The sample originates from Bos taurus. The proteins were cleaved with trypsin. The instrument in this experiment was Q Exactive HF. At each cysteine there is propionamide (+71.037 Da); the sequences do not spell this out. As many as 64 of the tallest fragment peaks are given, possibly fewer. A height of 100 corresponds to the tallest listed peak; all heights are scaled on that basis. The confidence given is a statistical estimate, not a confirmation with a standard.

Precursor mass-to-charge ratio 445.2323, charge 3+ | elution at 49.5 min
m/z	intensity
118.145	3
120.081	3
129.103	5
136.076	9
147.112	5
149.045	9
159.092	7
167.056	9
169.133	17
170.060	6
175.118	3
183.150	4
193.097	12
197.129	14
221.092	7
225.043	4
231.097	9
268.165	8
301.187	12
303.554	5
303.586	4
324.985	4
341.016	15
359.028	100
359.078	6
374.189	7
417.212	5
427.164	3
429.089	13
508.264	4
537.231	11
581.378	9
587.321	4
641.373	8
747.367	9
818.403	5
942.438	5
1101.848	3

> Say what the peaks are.
- 147.112: y1
- 537.231: y4
- 747.367: y6
- 374.189: y6++
- 818.403: y7
- 221.092: b2
- 417.212: b4
- 587.321: b6
- 129.103: y1-H2O
- 193.097: a2
- 268.165: internal-PVA
- 136.076: imm. Y

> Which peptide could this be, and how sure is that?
{"GYVPVAPICTDK": "very high"}

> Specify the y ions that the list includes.
y1, y4, y6 and y7.

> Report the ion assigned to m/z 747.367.
Ion y6 is the peak at m/z 747.367: the last 6 residues (PICTDK), charge 1+.

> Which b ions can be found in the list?
b2, b4 and b6.

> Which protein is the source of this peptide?
Putative protein-lysine deacylase ABHD14B (ABHD14B, A7YY28), residues 130 to 141.